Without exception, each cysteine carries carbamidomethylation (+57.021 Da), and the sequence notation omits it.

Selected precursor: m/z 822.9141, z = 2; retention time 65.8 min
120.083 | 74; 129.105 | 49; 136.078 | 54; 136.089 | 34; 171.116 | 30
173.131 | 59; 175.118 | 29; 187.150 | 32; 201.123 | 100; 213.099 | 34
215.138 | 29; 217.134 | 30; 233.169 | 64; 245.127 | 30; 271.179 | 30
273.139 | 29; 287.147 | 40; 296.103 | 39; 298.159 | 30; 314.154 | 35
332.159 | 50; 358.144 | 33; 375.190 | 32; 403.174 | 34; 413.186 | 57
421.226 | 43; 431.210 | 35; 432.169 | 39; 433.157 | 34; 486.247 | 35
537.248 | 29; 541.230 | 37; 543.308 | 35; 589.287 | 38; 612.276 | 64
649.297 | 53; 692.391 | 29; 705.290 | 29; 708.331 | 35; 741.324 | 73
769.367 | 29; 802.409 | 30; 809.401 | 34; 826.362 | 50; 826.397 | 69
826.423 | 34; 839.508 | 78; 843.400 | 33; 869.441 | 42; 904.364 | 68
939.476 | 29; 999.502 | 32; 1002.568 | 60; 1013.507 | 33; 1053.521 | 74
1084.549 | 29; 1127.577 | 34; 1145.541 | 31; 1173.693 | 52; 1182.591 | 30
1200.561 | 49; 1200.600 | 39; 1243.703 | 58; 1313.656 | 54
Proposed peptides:
  TVMLFNLGSAYCLR: 0.99
Matched intensity: 30%; Bonds covered: 8 of 13; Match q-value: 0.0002; Protein's organism: Mus musculus; Order not shown by the fragments: T1-V2, S9-L13
Peaks accounted for: 175.118 [y(1)], 769.367 [y(6)], 826.397 [y(7)], 939.476 [y(8)], 1053.521 [y(9)], 1200.600 [y(10)], 1313.656 [y(11)], 201.123 [b(2)], 332.159 [b(3)], 271.179 [y(2)-NH3], 431.210 [y(3)-NH3], 1182.591 [y(10)-H2O], 314.154 [b(3)-H2O], 802.409 [b(7)-NH3], 173.131 [a(2)], 120.083 [imm F], 136.078 [imm Y]

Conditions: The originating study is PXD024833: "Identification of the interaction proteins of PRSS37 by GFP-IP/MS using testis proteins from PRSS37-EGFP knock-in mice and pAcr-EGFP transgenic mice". The material is from Mus musculus. Recorded for this sample: material: testis; genotype: pAcr-EGFP transgenic; extract: anti-GFP immunoprecipitation. Digestion protease: trypsin. Data were collected on TripleTOF 5600.